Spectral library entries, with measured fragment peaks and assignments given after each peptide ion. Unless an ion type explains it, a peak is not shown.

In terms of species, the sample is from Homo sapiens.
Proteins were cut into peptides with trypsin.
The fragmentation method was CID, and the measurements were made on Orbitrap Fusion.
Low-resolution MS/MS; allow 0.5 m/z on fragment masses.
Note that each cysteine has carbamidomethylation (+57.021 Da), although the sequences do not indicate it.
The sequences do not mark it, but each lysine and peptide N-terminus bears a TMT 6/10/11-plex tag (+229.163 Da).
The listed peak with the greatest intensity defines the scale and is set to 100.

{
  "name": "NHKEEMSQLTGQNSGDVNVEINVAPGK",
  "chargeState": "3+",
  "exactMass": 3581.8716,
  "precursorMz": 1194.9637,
  "ions": [[376.27, 7, "y1"], [481.19, 5, "b2"], [530.34, 70, "y3"], [531.39, 7, "y3 isotope"], [601.47, 49, "y4"], [602.32, 7, "y4 isotope"], [700.44, 9, "y5"], [701.48, 5, "y5 isotope"], [778.50, 18, "b9++"], [814.45, 24, "y6"], [815.49, 8, "y6 isotope"], [828.88, 10, "b10++"], [857.47, 5, "b11++"], [921.61, 32, "b12++"], [927.58, 20, "y7"], [928.56, 7, "y7 isotope"], [967.66, 9, "b4"], [978.38, 14, "b13++"], [1022.13, 6, "b14++"], [1056.61, 30, "y8"], [1057.70, 15, "y8 isotope"], [1108.20, 100, "b16++"], [1137.68, 6, "y9-H2O"], [1148.72, 7, "b17-H2O++"], [1155.81, 13, "y9"], [1156.79, 11, "y9 isotope"], [1157.76, 39, "b17++"], [1214.71, 26, "b18++"], [1227.66, 5, "b6"], [1255.35, 11, "b19-H2O++"], [1264.28, 70, "b19++"], [1269.75, 17, "y10"], [1328.83, 47, "b20++"], [1368.83, 33, "y11"], [1369.86, 12, "y11 isotope"], [1376.40, 9, "b21-H2O++"], [1385.17, 19, "b21++"], [1442.47, 41, "b22++"], [1483.79, 12, "y12"], [1491.95, 83, "b23++"], [1527.52, 96, "b24++"], [1540.86, 7, "y13"], [1541.98, 6, "y13 isotope"], [1555.82, 14, "b9"], [1604.35, 6, "b26++"], [1627.83, 5, "y14"], [1656.95, 8, "b10"], [1742.04, 8, "y15"]]
}
Confidence: very strong, 99%

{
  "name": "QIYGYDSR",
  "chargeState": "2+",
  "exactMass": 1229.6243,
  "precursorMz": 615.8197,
  "ions": [[245.13, 3, "y2-NH3"], [262.13, 58, "y2"], [358.21, 7, "b1"], [471.40, 7, "b2"], [607.04, 33, "p-H2O++"], [691.39, 2, "b4"], [760.36, 4, "y6"], [854.51, 4, "b5"], [855.49, 5, "y7-H2O"], [873.44, 11, "y7"], [874.42, 6, "y7 isotope"], [969.53, 100, "b6"], [970.52, 51, "b6 isotope"], [1056.64, 2, "b7"]]
}
Confidence: very strong, 99%

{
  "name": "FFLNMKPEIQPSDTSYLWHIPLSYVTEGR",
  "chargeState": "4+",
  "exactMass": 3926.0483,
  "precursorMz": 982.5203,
  "ions": [[620.56, 14, "b6++"], [854.26, 22, "b10++"], [932.25, 70, "b19+++"], [969.81, 29, "b20+++"], [1003.74, 10, "b13++ or y9-H2O"], [1021.63, 100, "y9"], [1022.62, 40, "y9 isotope"], [1134.70, 12, "y10"], [1135.72, 7, "y10 isotope"], [1179.40, 15, "b16++"], [1236.00, 39, "b17++"], [1239.79, 3, "b6"], [1240.97, 2, "b6 isotope"], [1271.80, 11, "y11"], [1272.81, 5, "y11 isotope"], [1328.99, 23, "b18++"], [1457.78, 5, "y12"], [1458.89, 2, "y12 isotope"]]
}
Confidence: very strong, 99%

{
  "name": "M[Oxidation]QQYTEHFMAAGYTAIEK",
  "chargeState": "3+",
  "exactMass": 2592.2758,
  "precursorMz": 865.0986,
  "ions": [[376.29, 19, "y1"], [505.33, 37, "y2 or b2"], [582.41, 33, "b7++"], [618.47, 41, "y3"], [619.43, 17, "y3 isotope"], [656.09, 50, "b8++"], [689.54, 56, "y4"], [690.48, 18, "y4 isotope"], [721.57, 49, "b9++"], [757.03, 83, "b10++"], [790.53, 45, "y5"], [791.58, 17, "y5 isotope"], [792.60, 100, "b11++"], [821.07, 63, "b12++"], [902.67, 60, "b13++"], [944.20, 40, "b14-H2O++"], [953.42, 77, "b14++ or y6"], [979.73, 51, "b15-H2O++"], [988.70, 47, "b15++"], [992.68, 8, "y7-H2O"], [1010.64, 69, "y7"], [1011.66, 34, "y7 isotope"], [1026.48, 15, "b6"], [1027.52, 8, "b6 isotope"], [1045.26, 56, "y16++ or b16++"], [1081.69, 32, "y8"], [1082.65, 20, "y8 isotope"], [1109.79, 40, "b17++"], [1152.70, 24, "y9"], [1153.67, 13, "y9 isotope"], [1163.55, 5, "b7"], [1283.72, 15, "y10"], [1284.77, 13, "y10 isotope"], [1430.83, 6, "y11"]]
}
Confidence: very strong, 98%

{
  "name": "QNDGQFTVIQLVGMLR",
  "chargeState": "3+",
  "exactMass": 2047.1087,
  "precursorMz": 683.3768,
  "ions": [[288.25, 6, "y2"], [419.32, 20, "y3"], [420.32, 4, "y3 isotope"], [465.54, 6, "y8++"], [476.34, 50, "y4"], [477.35, 12, "y4 isotope"], [551.28, 35, "b8-H2O++"], [560.46, 19, "b8++"], [575.39, 28, "y5"], [576.37, 7, "y5 isotope"], [617.09, 32, "b9++"], [672.09, 4, "b10-H2O++"], [688.48, 4, "y6"], [737.65, 100, "b11++"], [772.46, 7, "b5"], [773.34, 4, "b5 isotope"], [787.19, 78, "b12++"], [815.72, 62, "b13++"], [881.24, 24, "b14++"], [919.48, 3, "b6"], [920.50, 1, "b6 isotope"], [929.67, 20, "y8"], [930.67, 10, "y8 isotope"], [937.77, 19, "b15++"], [1002.49, 3, "b7-H2O"], [1003.49, 2, "b7-H2O isotope"], [1020.57, 3, "b7"], [1021.60, 1, "b7 isotope"], [1028.65, 3, "y9"], [1029.70, 2, "y9 isotope"], [1119.63, 8, "b8"], [1120.65, 4, "b8 isotope"], [1129.71, 1, "y10"], [1130.76, 1, "y10 isotope"], [1232.68, 3, "b9"], [1233.81, 2, "b9 isotope"]]
}
Confidence: very strong, 99%

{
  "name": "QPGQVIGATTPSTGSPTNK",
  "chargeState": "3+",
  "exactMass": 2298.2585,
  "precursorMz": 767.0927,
  "ions": [[358.26, 8, "b1"], [455.45, 9, "b2 or b7++"], [532.55, 22, "b9-H2O++"], [559.50, 38, "y9++"], [582.77, 100, "b10-H2O++"], [609.94, 13, "y10++"], [688.45, 22, "y4"], [689.48, 9, "y4 isotope"], [725.51, 12, "b13-H2O++"], [739.55, 8, "b5"], [754.05, 13, "b14-H2O++"], [775.49, 8, "y5"], [776.43, 5, "y5 isotope"], [797.42, 8, "b15-H2O++"], [832.53, 22, "y6"], [833.48, 4, "y6 isotope"], [852.53, 5, "b6"], [909.62, 3, "b7"], [933.55, 3, "y7"], [980.62, 9, "b8"], [981.58, 4, "b8 isotope"], [1081.61, 11, "b9"], [1082.64, 5, "b9 isotope"], [1099.62, 19, "y9-H2O"], [1100.68, 9, "y9-H2O isotope"], [1117.67, 75, "y9"], [1118.68, 26, "y9 isotope"], [1182.72, 30, "b10"], [1183.71, 14, "b10 isotope"], [1218.75, 4, "y10"]]
}
Confidence: very strong, 99%